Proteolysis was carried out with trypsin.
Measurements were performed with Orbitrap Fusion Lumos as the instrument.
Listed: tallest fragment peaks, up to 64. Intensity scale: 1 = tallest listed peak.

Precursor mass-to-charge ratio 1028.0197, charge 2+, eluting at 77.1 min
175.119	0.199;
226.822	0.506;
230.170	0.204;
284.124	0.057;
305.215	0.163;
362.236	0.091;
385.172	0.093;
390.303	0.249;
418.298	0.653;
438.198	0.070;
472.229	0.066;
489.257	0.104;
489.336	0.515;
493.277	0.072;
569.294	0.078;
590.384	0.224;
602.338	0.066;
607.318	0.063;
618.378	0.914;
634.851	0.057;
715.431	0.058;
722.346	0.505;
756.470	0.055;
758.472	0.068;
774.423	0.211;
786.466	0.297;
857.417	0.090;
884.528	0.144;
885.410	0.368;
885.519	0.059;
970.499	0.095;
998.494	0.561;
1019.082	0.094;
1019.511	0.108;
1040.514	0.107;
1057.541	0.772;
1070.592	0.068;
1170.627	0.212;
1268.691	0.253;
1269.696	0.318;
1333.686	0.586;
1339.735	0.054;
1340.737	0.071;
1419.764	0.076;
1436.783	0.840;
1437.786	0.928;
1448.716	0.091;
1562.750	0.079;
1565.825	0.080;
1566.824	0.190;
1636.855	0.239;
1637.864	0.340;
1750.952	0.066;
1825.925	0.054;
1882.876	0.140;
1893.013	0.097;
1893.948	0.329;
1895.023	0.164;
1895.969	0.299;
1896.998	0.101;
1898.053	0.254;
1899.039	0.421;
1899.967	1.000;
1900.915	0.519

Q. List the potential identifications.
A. [+304.2071]-GMNDYLPGETAIWQR (0.99)

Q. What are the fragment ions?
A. y1 175.119; y3 489.257; y4 602.338; y6 774.423; y9 1057.541; y10 1170.627; y11 1333.686; y12 1448.716; y13 1562.750; b1 362.236; b2 493.277; b3 607.318; b4 722.346; b5 885.410; b6 998.494; y3-NH3 472.229; y9-NH3 1040.514; a5 857.417; a6 970.499; p-NH3(2+) 1019.511; internal PGE 284.124; internal PGET 385.172; internal PGETAI 569.294; tag ion 305.215
Likely co-fragmented peptide: [+304.2071]-LAEPAPTGEQLQNILR, charge 2, m/z 1027.58; its peaks: b2 489.336; b3 618.378; b4 715.431; y6 756.470; b5 786.466; y7 884.528; y9 1070.592; y11 1268.691; y12 1339.735; y13 1436.783; y14 1565.825; y15 1636.855